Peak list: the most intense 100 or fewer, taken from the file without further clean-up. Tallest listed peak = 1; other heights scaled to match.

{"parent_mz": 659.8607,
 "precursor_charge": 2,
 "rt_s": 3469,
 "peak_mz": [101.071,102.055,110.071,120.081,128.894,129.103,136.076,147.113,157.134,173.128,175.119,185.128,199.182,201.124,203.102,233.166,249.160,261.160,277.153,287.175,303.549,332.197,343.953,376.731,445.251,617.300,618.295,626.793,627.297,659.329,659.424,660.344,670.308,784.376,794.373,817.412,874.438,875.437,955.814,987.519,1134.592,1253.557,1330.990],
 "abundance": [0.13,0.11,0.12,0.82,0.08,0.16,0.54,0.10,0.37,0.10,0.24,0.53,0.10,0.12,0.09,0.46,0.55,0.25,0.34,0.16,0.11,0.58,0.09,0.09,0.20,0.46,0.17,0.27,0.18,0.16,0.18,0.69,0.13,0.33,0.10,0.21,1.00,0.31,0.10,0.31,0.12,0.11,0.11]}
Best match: AIFIGSLGDQAAR
Estimated probability: 99%
Share of listed intensity explained: 55% | Cleavages seen: 7 of 12 | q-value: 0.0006 | Organism: Bos taurus | Observed mass: 1317.707 Da
Identified fragments: imm Q at 101.071, imm F at 120.081, a2 at 157.134, internal-SL-28 at 173.128, y1 at 175.119, b2 at 185.128, internal-SL at 201.124, internal-IF-28 at 233.166, internal-IF at 261.160, b3 at 332.197, y4 at 445.251, y6 at 617.300, y8 at 817.412, y9 at 874.438, y9 iso1 at 875.437, y10 at 987.519, y11 at 1134.592

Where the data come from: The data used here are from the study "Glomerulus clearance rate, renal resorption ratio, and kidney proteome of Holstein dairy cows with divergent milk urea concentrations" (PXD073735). The sample derives from Bos taurus. The peptides come from proteins digested with trypsin. Spectra from Q Exactive HF.